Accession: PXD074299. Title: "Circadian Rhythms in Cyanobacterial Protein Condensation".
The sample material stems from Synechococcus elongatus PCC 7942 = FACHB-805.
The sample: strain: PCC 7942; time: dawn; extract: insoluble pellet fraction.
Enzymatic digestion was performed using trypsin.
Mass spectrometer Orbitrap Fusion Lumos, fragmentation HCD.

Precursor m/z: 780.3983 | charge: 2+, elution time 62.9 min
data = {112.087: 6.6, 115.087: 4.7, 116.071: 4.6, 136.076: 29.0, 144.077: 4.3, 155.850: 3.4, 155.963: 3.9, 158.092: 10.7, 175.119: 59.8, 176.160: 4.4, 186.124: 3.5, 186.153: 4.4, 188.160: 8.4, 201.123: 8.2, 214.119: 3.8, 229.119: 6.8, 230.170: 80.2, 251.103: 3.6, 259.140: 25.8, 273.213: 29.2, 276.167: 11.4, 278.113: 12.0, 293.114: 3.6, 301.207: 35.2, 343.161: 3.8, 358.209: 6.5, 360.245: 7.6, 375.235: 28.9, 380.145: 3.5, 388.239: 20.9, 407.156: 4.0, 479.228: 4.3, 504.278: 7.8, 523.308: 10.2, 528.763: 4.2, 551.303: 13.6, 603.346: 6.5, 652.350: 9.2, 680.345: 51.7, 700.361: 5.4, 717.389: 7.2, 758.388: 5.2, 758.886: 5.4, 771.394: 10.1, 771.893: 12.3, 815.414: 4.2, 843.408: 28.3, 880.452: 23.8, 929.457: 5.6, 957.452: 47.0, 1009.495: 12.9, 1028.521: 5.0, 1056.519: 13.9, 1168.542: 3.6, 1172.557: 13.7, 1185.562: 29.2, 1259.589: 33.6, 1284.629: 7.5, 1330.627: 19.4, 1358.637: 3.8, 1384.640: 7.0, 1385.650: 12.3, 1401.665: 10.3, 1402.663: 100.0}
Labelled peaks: 175.119: y1 +R, 276.167: y2 +T, 375.235: y3 +V, 504.278: y4 +E, 603.346: y5 +V, 717.389: y6 +N, 880.452: y7 +Y, 1009.495: y8 +E, 1172.557: y9 +Y, 1259.589: y10 +S, 301.207: b1 +(tmt)-A, 388.239: b2 +S, 551.303: b3 +Y, 680.345: b4 +E, 843.408: b5 +Y, 957.452: b6 +N, 1056.519: b7 +V, 1185.562: b8 +E, 1284.629: b9 +V, 158.092: y1-NH3, 259.140: y2-NH3, 358.209: y3-NH3, 700.361: y6-NH3, 1168.542: b8-NH3, 273.213: a1, 360.245: a2, 523.308: a3, 652.350: a4, 815.414: a5, 929.457: a6, 1028.521: a7, 771.394: precursor-H2O(2+), 771.893: precursor-NH3(2+), 186.124: int. NV-CO, 201.123: int. VT, 214.119: int. NV, 229.119: int. VE, 251.103: int. SY, 278.113: int. YN, 293.114: int. YE, 343.161: int. NVE, 380.145: int. SYE, 407.156: int. EYN, 112.087: Imm-R-NH3, 136.076: Imm-Y, 230.170: cleaved tag
Call: (tmt)-ASYEYNVEVTR - secure
Mods: a TMT 6/10/11-plex tag on the N-terminus; Monoisotopic mass: 1558.7830 Da; Precursor error: -0.6 ppm; Explained intensity: 79%; Source protein: Fructose-1,6-bisphosphate aldolase (cbbA, Q8VW88); Neutral mass: 1558.782 Da; Cleavage: one end was not made by the enzyme; Order taken from the database: none